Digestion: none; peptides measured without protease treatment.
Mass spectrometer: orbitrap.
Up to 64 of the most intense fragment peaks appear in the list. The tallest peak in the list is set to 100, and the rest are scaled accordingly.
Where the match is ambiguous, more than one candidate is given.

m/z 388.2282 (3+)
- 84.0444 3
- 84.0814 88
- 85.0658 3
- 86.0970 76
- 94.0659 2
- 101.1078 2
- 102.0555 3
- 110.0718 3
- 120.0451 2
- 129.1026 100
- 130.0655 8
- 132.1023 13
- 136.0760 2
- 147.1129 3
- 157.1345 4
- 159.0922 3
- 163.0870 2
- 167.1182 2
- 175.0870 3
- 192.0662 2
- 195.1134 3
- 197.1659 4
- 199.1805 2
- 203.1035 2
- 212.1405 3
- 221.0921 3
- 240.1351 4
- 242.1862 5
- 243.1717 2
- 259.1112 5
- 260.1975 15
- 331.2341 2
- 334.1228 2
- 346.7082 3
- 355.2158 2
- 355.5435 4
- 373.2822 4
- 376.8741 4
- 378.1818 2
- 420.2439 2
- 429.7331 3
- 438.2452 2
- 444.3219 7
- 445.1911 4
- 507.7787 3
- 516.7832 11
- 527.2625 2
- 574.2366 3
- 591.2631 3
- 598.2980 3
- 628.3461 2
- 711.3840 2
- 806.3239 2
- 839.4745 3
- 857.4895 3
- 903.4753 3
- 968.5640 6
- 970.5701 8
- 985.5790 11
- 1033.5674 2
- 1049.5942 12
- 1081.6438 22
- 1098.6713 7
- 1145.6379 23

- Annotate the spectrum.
  y1 +L = 132.1023, y2 +K = 260.1975, y3 +I = 373.2822, y4 +A = 444.3219, b4 = 591.2631, b7 +KAI = 903.4753, y2-H2O = 242.1862, y2-NH3 = 243.1717, y8-CH4SO = 970.5701, b2-CH4SO = 212.1405, b2-NH3 = 259.1112, b3-NH3 = 445.1911, b4-CH4SO = 527.2625, b4-NH3 = 574.2366, b7-CH4SO = 839.4745, b8-NH3++ = 507.7787, a1 = 101.1078, imm(E-H2O) = 84.0444, imm(K-NH3) = 84.0814, imm(L/I) = 86.0970, imm(E) = 102.0555, imm(W) = 159.0922

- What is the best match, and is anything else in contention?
  KM[Oxidation]WEKAIKL [0.99]

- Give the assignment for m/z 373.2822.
  Ion: y3. m/z: 373.2822. Corresponds to the last 3 residues (IKL), charge 1+.

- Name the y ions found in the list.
  y1, y2, y3 and y4.

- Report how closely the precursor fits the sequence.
  Error in ppm: +4.1 (calculated m/z 388.2266).

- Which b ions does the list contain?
  b4 and b7.